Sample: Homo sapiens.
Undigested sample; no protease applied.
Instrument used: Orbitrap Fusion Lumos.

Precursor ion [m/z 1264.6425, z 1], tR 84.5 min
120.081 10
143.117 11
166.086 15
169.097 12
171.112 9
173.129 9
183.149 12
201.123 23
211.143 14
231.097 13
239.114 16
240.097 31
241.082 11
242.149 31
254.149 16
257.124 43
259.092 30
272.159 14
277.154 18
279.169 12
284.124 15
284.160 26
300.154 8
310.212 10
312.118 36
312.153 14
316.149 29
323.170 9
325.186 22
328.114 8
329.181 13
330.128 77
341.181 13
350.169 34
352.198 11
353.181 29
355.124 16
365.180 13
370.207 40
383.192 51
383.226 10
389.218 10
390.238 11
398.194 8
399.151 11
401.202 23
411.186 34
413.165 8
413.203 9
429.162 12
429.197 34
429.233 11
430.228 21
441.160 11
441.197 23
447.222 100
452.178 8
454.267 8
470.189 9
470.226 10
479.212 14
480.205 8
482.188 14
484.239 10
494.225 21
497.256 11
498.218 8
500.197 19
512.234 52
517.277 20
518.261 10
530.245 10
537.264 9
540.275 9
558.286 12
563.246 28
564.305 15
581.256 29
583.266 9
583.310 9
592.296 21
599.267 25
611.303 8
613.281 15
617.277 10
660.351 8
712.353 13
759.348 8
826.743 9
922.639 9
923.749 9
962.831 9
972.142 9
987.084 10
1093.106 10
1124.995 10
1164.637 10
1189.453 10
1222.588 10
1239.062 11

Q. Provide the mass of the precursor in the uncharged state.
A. First m/z − 1.00728, then × 1: 1263.635 Da.

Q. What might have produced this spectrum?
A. EEAVTSIQQLF [high]

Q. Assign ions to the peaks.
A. 120.081 imm F; 166.086 y1+; 231.097 a2+; 259.092 b2+; 279.169 y2+; 330.128 b3+; 389.218 y3-H2O+; 401.202 a4+; 429.197 b4+; 512.234 b5-H2O+; 517.277 y4-H2O+; 530.245 b5+; 599.267 b6-H2O+; 617.277 b6+; 712.353 b7-H2O+

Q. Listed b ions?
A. b2, b3, b4, b5 and b6.